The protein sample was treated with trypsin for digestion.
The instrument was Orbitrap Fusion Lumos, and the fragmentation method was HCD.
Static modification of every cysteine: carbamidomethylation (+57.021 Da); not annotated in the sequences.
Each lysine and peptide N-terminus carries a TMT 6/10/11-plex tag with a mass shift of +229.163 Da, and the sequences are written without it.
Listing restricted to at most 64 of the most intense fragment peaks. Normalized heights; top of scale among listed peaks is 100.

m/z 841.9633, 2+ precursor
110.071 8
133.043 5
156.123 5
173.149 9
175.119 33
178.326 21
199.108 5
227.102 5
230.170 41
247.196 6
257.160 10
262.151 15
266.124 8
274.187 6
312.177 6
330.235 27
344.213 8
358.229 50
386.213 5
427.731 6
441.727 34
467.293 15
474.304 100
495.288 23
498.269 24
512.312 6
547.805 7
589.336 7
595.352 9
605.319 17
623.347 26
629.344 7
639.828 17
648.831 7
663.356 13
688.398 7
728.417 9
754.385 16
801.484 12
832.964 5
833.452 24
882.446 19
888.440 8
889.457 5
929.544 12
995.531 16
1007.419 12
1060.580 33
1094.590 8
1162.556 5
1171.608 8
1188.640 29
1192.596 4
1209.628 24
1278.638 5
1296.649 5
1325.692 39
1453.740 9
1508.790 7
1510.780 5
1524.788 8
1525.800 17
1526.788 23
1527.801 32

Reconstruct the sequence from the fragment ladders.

Taking the precursor at m/z 841.9633 with its charge of 2+, we get a neutral mass of 1681.912 Da.

y fragments, read from the C-terminus, starting with one water and one proton (19.018):
y1 175.119: +156.101 = R
y2 274.187: +99.068 = V
y4 474.304: +200.117 = perhaps L/I + S, or T + V (order unknown)
y5 589.336: +115.032 = D
y6 688.398: +99.062 = V
y7 801.484: +113.086 = L/I
y8 929.544: +128.060 = Q
y9 1060.580: +131.036 = M
y10 1188.640: +128.060 = Q
y11 1325.692: +137.052 = H
From the final y ion to the whole peptide (MH+): 357.23 = Q with the terminal +229.16

b-ion ladder, read starting at the N-terminus, from a single proton (1.007):
b1 358.229: +357.222 = Q with the terminal +229.16
b2 495.288: +137.059 = H
b3 623.347: +128.059 = Q
b4 754.385: +131.038 = M
b5 882.446: +128.061 = Q
b6 995.531: +113.085 = L/I
b7 1094.590: +99.059 = V
b8 1209.628: +115.038 = D
b9 1296.649: +87.021 = S
What remains between the final b ion and the whole peptide (MH+, less water)? 368.26 = an open gap

b 1296.649 plus y 274.187 differs from the neutral mass plus two protons by 113.09 = L/I

QHQMQLVDSIVR, calculated mass 1681.914 Da, is the peptide that was matched. Note that the steps do not separate L from I.

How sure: very high
Identified fragments: 175.119 y1 | 274.187 y2 | 474.304 y4 | 589.336 y5 | 688.398 y6 | 801.484 y7 | 929.544 y8 | 1060.580 y9 | 1188.640 y10 | 1325.692 y11 | 663.356 y11++ | 358.229 b1 | 495.288 b2 | 623.347 b3 | 754.385 b4 | 882.446 b5 | 995.531 b6 | 498.269 b6++ | 1094.590 b7 | 547.805 b7++ | 1209.628 b8 | 605.319 b8++ | 1296.649 b9 | 648.831 b9++ | 257.160 y2-NH3 | 1171.608 y10-NH3 | 1192.596 b8-NH3 | 1278.638 b9-H2O | 639.828 b9-H2O++ | 330.235 a1 | 467.293 a2 | 595.352 a3 | 832.964 precursor-H2O++ | 833.452 precursor-NH3++ | 266.124 internal HQ | 110.071 immonium H | 230.170 cleaved tag